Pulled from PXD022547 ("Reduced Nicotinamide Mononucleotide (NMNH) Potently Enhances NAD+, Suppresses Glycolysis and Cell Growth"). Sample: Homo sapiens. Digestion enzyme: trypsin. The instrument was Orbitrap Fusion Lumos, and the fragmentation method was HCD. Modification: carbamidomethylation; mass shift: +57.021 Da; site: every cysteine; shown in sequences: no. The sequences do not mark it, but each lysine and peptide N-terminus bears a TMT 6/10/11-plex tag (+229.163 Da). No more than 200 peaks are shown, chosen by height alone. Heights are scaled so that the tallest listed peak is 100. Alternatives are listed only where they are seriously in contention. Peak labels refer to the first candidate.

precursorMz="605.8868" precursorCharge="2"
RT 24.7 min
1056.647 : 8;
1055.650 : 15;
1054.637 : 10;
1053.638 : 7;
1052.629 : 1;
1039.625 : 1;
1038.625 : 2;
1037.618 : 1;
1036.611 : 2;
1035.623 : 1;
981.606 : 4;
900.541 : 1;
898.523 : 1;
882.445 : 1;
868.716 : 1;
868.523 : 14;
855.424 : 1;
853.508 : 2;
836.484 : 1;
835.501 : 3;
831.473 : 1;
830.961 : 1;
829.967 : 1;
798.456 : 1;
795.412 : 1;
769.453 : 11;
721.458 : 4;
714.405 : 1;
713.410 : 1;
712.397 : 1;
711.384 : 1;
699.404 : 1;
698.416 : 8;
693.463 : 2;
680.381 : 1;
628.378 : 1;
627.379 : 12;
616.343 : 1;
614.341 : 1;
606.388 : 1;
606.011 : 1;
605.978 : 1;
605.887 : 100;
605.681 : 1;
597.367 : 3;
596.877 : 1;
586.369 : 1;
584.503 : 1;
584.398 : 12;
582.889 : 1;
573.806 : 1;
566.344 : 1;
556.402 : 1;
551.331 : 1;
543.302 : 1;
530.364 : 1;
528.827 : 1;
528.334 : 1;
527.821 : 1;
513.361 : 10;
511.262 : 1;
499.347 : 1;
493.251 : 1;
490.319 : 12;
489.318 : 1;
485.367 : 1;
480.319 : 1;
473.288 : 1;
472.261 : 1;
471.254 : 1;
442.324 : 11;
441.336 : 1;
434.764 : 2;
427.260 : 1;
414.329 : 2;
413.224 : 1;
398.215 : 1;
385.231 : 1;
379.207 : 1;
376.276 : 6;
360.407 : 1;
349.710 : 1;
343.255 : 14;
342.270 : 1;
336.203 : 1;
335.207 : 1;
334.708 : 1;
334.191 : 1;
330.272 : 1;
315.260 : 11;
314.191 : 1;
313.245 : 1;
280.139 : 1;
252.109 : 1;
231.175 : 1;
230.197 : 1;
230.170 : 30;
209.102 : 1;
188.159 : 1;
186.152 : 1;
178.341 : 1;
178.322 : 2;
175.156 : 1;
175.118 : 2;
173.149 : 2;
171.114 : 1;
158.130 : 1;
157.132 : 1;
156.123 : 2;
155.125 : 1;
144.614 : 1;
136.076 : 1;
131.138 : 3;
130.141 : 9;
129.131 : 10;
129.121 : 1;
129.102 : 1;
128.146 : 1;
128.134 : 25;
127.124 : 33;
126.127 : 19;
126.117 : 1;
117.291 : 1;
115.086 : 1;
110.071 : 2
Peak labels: y1 +K at 376.276 | y2 +N at 490.319 | y3 +H at 627.379 | y4 +A at 698.416 | y4^2+ at 349.710 | y5 +A at 769.453 | y5^2+ at 385.231 | y6 +V at 868.523 | y6^2+ at 434.764 | b1 +I at 343.255 | b2 +V at 442.324 | b3 +A at 513.361 | b4 +A at 584.398 | b5 +H at 721.458 | b6 +N at 835.501 | y2-17 at 473.288 | a1 at 315.260 | a2 at 414.329 | a3 at 485.367 | a4 at 556.402 | a5 at 693.463 | p^2+ at 605.887 | int. VA at 171.114 | int. AH at 209.102 | int. HN at 252.109 | int. AAH at 280.139 | int. VAAH at 379.207 | imm H at 110.071 | whole tag at 230.170 | reporter ion at 126.117 | reporter ion at 126.127 | reporter ion at 127.124 | reporter ion at 128.134 | reporter ion at 129.131 | reporter ion at 130.141 | reporter ion at 131.138 | whole tag iso1 at 231.175 | p^2+ iso1 at 606.388 | y3 iso1 at 628.378
Match: IVAAHNK
Confidence: near certain, 99%
Lower-ranked matches: nothing close
Elemental formula: C49[13C]8H97N13[15N]2O13; Intensity explained: 77%; Backbone bonds with an ion: 6 of 6; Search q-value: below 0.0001; Protein: Small ribosomal subunit protein bS16m (MRPS16, Q9Y3D3); Observed mass: 1209.759 Da; Residues whose order the peaks leave open: none